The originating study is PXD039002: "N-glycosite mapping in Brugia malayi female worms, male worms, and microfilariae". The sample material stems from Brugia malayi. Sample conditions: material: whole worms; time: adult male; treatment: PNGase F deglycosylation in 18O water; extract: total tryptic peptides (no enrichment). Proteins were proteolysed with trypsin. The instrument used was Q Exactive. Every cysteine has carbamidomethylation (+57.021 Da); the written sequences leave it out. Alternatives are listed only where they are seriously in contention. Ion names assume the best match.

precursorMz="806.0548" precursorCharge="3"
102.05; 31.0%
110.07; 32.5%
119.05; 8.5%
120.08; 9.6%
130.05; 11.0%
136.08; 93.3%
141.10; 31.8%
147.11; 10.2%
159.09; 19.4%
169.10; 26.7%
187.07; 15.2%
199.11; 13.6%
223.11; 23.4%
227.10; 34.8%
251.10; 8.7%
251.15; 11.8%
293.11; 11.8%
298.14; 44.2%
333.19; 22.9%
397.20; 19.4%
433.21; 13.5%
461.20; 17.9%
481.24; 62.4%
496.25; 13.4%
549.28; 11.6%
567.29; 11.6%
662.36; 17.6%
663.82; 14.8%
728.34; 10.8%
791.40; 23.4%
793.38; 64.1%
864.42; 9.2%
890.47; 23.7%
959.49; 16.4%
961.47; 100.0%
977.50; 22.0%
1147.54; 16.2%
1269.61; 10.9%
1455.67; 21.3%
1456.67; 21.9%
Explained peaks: 961.47 is y(8), 136.08 is imm(Y), 793.38 is y(6), 481.24 is y(8)^2, 298.14 is internal EPA, 227.10 is internal EP, 110.07 is imm(H), 141.10 is internal PA-CO, 102.05 is imm(E), 169.10 is internal PA, 890.47 is b(9), 223.11 is internal SY-CO, 791.40 is b(8), 333.19 is y(2), 977.50 is b(10), 1456.67 is b(14) M+1, 1455.67 is b(14), 397.20 is y(6)^2, 159.09 is imm(W), 461.20 is internal PEAY, 662.36 is b(7), 959.49 is b(10)-H2O, 1147.54 is y(10), 187.07 is internal EG, 663.82 is b(13)^2, 199.11 is internal EP-CO, 496.25 is y(3), 293.11 is internal YE, 251.15 is internal HL, 549.28 is b(6), 567.29 is y(4), 1269.61 is b(12), 728.34 is b(14)^2, 147.11 is y(1), 864.42 is y(7), 251.10 is internal SY
Interpretation: AGSPVHLEVSYEGEPAPEAYWK
Posterior probability: 99%
Matched intensity: 96%; Bonds covered: 14 of 21; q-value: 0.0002; Protein match: non-specific serine/threonine protein kinase (bma-unc-22, A0A0K0JSP5); Residues: 3474-3495; Stretches of unproven order: A1-H6, Y11-E12, P17-E18